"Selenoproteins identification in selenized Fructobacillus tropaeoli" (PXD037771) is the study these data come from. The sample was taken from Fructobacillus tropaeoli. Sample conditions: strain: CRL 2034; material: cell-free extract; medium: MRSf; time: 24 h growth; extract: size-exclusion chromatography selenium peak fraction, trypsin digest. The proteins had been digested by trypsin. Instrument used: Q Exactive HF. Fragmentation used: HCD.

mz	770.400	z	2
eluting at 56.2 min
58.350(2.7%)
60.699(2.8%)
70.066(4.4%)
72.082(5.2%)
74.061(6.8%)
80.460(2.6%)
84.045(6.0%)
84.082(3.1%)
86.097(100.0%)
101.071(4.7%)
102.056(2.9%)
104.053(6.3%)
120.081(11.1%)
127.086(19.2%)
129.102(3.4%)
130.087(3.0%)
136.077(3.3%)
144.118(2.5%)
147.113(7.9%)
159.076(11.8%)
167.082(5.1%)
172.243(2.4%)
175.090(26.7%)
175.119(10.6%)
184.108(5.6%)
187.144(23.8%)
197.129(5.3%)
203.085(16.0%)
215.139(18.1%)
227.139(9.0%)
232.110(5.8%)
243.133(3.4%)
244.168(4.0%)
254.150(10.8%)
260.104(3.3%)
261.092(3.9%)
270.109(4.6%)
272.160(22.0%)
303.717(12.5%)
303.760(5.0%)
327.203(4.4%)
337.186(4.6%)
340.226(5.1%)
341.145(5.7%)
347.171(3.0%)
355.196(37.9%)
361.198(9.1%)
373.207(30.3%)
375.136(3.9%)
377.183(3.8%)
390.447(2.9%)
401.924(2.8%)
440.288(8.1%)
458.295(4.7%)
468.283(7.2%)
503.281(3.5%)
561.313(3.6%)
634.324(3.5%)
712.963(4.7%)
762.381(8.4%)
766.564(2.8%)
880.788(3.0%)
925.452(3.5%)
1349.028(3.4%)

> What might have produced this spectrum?
TGLTIEYSNSIWR
Conf.: 0.90
Other candidates: none in contention

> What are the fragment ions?
y1	175.119
y2	361.198
y4	561.313
y7	925.452
b2	159.076
b3	272.160
b4	373.207
b3-H2O	254.150
b4-H2O	355.196
b5-H2O	468.283
a1	74.061
a3	244.168
int. LT-CO	187.144
int. LT-H2O	197.129
int. LT	215.139
int. IE	243.133
imm E-H2O	84.045
imm L/I	86.097
imm E	102.056
imm Y	136.077

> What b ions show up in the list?
b2, b3 and b4.